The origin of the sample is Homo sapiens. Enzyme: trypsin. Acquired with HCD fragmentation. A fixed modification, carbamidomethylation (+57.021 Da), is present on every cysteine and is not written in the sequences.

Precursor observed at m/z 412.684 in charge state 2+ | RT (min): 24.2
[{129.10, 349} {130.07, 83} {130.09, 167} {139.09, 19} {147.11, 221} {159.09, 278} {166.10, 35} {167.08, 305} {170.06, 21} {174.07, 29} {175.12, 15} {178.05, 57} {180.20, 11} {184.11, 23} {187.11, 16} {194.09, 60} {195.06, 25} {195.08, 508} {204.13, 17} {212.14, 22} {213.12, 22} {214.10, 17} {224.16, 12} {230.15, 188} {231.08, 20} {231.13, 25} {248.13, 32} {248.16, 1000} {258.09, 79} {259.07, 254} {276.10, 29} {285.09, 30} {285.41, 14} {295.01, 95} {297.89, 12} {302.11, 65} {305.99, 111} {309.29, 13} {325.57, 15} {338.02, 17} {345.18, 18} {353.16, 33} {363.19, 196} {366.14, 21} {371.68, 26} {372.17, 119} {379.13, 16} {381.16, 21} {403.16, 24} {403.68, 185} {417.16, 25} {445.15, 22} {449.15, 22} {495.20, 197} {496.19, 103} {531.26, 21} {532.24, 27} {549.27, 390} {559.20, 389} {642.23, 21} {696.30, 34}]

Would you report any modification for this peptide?
Yes. Modification(s): oxidation on M2.

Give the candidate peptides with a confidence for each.
QM(ox)WDTK - almost certain, 99%

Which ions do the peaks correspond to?
y1-H2O	129.10
y1-NH3	130.09
y1	147.11
immonium W	159.09
y2-H2O	230.15
y2-NH3	231.13
y2	248.16
b2-H2O	258.09
b2-NH3	259.07
b2	276.10
int. WD	302.11
y3-H2O	345.18
y3	363.19
int. WDT	403.16
prec-H2O(2+)	403.68
b3-NH3	445.15
int. M(ox)WD	449.15
y4-H2O	531.26
y4-NH3	532.24
y4	549.27
b4-H2O	559.20
y5	696.30

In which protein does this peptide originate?
WD repeat and FYVE domain-containing protein 1 (WDFY1, Q8IWB7), residues 300 to 305.